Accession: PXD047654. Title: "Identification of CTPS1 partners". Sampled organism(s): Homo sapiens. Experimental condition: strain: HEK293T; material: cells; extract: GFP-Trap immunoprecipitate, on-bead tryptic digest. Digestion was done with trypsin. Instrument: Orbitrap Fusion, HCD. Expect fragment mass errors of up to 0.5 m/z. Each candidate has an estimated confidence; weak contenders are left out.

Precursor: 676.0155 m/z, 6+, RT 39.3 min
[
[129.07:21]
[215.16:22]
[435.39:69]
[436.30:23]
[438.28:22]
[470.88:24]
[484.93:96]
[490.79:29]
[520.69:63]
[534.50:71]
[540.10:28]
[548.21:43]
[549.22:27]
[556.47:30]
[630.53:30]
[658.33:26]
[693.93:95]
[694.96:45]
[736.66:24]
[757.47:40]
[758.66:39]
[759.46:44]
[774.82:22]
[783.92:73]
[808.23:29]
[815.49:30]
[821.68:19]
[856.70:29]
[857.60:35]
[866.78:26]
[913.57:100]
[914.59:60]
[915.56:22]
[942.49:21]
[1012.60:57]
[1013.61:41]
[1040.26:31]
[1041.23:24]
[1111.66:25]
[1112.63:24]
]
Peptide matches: {"KMQQENM[+15.9949]KPQEQLTLEPYERDHAVVVGVYRPPPK": "possible", "KM[+15.9949]QQENMKPQEQLTLEPYERDHAVVVGVYRPPPK": "unlikely"}
Fragment ions (first sequence):
y4: 438.28
y6: 757.47
y8: 913.57
y9: 1012.60
y10: 1111.66
y10++: 556.47
y18++: 1040.26
y18+++: 693.93
y20+++: 774.82
y21+++: 808.23
b6: 759.46
b10++: 630.53
b13++: 815.49
y1-H2O: 129.07
y8 isotope: 914.59
y9 isotope: 1013.61